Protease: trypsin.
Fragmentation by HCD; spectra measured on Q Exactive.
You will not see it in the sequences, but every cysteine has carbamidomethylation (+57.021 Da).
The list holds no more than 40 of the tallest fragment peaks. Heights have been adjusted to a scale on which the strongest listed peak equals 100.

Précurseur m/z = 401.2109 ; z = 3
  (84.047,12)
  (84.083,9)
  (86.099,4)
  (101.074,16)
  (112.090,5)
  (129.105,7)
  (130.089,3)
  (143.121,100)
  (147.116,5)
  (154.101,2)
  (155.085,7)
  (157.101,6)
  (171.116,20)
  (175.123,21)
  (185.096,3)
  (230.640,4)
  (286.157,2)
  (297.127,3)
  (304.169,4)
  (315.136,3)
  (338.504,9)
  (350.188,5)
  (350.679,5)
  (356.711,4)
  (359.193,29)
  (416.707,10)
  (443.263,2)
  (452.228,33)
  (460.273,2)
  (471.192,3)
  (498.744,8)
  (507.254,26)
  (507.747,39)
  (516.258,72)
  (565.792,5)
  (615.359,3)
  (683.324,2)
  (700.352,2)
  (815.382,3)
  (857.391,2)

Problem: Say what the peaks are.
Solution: y6++ (359.193); y7++ (416.707); y8++ (452.228); y9++ (516.258); y10++ (565.792); y6-NH3 (700.352); y6-H2O++ (350.188); y6-NH3++ (350.679); y7-NH3 (815.382); y9-H2O++ (507.254); y9-NH3++ (507.747)

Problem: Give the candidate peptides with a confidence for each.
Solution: {"AVQADGQ[Deamidated]VKER": "highly likely"}

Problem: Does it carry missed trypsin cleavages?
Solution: 1, namely after K9.

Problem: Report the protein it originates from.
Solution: Programmed cell death 6-interacting protein (Pdcd6ip, Q9WU78), residues 502 to 512.

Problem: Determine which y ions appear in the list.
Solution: y6, y7, y8, y9 and y10.

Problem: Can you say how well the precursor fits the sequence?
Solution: The theoretical value, m/z 401.2106, yields a relative error of +0.8 ppm.